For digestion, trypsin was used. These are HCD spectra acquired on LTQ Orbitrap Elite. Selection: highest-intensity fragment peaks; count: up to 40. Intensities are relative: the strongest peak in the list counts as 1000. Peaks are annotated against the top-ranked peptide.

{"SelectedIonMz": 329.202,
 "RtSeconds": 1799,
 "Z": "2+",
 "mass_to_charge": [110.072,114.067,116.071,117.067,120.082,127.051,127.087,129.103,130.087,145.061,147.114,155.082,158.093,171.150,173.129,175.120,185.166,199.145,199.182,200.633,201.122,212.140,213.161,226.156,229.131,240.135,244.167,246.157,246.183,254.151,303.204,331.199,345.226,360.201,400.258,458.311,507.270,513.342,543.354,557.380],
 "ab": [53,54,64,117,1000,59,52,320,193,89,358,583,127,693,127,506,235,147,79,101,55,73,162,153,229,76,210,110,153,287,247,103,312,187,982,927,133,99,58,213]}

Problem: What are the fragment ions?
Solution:
  147.114 y1
  246.183 y2
  303.204 y3
  400.258 y4
  200.633 y4(2+)
  513.342 y5
  145.061 b2
  129.103 y1-H2O
  130.087 y1-NH3
  127.051 b2-H2O
  240.135 b3-H2O
  117.067 a2
  254.151 internal PGV

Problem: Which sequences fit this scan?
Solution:
#1 GSIPGVK | confident

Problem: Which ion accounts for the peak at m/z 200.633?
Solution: At m/z 200.633 the ion is y4(2+), which denotes the last 4 residues (PGVK), charge 2+.

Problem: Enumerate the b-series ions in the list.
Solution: b2.